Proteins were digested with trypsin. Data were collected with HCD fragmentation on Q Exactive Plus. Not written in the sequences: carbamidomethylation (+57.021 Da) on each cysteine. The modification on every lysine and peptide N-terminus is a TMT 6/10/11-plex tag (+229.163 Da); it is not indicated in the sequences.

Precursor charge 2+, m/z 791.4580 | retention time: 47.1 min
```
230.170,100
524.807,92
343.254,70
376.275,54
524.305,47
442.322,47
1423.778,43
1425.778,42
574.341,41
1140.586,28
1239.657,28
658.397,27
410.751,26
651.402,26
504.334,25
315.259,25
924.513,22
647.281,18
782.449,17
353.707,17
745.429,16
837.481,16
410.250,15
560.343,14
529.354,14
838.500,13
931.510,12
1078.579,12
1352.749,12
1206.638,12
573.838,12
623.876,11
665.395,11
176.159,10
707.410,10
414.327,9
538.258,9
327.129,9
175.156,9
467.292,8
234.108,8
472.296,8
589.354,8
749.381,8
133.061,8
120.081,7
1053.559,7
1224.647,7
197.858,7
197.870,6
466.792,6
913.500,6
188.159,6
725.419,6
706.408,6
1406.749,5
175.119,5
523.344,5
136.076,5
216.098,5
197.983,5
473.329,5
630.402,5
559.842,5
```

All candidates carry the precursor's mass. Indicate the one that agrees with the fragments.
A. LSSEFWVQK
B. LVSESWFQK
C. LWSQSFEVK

Option B, LVSESWFQK. For the b and y ions, the match counts are 6 for A, 16 for B and 6 for C.

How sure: 99%
Labelled peaks: tag ion (230.17), b1 (343.25), y1 (376.28), b2 (442.32), y7 (1140.59), y8 (1239.66), b4 (658.40), y3 (651.40), y2 (504.33), a1 (315.26), y5 (924.51), prec-H2O²⁺ (782.45), b5 (745.43), y4 (837.48), b3 (529.35), b6 (931.51), b7 (1078.58), b8 (1206.64), a2 (414.33), Imm-F (120.08), y6 (1053.56), b6-H2O (913.50), a4 (630.40)